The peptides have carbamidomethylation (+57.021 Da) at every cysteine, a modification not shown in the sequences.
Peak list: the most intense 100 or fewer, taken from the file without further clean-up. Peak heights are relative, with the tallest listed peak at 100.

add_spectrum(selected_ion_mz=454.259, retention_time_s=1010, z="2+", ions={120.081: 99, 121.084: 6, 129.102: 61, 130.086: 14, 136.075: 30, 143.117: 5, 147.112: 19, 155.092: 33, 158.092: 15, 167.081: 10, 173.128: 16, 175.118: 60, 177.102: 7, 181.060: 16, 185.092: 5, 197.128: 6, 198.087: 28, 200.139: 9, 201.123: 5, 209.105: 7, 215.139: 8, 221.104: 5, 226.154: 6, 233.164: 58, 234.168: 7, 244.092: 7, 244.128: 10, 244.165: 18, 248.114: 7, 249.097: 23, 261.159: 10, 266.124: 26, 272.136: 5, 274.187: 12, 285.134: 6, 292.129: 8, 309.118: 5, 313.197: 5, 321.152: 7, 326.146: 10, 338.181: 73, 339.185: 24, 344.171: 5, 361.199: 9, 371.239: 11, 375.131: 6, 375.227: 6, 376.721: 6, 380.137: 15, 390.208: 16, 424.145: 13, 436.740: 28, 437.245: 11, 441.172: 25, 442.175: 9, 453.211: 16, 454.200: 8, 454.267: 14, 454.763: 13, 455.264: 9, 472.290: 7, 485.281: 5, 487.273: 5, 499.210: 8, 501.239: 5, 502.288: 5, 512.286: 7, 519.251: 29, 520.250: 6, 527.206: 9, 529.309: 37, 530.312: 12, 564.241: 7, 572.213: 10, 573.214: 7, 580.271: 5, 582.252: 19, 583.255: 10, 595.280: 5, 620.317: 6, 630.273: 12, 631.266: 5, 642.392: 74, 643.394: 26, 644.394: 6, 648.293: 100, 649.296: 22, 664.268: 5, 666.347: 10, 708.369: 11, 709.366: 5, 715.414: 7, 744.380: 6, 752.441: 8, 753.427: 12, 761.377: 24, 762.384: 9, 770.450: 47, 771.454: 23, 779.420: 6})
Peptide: HQLGPSLR
Chance of being right: 0.99
Runners-up: none
Mods: none | Calculated mass: 906.5035 Da | Intensity explained: 25% | Bond coverage: 6 of 7 | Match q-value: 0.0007 | Protein: Lysine-specific demethylase 2B (KDM2B, Q8NHM5)
Explained peaks:
* 158.092 = y1-NH3+
* 175.118 = y1+
* 248.114 = b2-H2O+
* 249.097 = b2-NH3+
* 266.124 = b2+
* 361.199 = b3-H2O+
* 376.721 = y7-H2O++
* 472.290 = y4+
* 512.286 = y5-NH3+
* 529.309 = y5+
* 530.312 = y5+ isotope
* 620.317 = b6+
* 642.392 = y6+
* 643.394 = y6+ isotope
* 644.394 = y6+ 2nd isotope
* 752.441 = y7-H2O+
* 753.427 = y7-NH3+
* 770.450 = y7+
* 771.454 = y7+ isotope

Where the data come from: The sample under study is from Homo sapiens. Experimental condition: strain: Flp-In 293 T-REx; material: cells; genotype: BirA*-GR3KR SUMOylation-deficient glucocorticoid receptor (K277,293,703R), tetracycline-inducible; treatment: dexamethasone; time: 6 h; extract: Strep-Tactin biotin pull-down. The enzyme used for digestion was trypsin. Run on LTQ Orbitrap Elite, fragmented with HCD.